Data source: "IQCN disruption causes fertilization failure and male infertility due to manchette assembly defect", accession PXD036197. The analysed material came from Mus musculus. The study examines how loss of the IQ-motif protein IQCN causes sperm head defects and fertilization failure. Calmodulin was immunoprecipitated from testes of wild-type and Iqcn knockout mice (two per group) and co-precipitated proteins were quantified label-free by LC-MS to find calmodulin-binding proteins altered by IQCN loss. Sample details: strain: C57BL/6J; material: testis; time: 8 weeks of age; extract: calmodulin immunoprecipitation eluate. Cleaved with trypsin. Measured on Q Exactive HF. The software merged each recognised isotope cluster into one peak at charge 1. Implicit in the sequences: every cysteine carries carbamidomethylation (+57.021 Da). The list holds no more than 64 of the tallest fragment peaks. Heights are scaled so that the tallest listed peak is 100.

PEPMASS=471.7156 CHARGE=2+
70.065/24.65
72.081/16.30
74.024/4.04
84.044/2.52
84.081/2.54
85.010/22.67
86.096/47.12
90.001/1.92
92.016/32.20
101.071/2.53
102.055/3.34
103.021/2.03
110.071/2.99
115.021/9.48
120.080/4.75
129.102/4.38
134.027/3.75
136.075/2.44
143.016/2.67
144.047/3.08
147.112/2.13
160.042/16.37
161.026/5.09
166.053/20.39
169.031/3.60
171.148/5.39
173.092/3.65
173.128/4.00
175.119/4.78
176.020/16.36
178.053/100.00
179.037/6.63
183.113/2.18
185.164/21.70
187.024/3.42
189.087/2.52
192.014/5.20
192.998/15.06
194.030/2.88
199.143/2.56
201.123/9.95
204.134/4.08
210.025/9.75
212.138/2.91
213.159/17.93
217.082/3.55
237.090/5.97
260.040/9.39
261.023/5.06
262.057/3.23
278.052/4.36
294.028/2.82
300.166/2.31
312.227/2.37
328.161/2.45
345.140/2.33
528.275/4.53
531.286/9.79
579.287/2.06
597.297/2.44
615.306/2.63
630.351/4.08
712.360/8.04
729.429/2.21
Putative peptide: unassigned
Neutral mass: 941.417 Da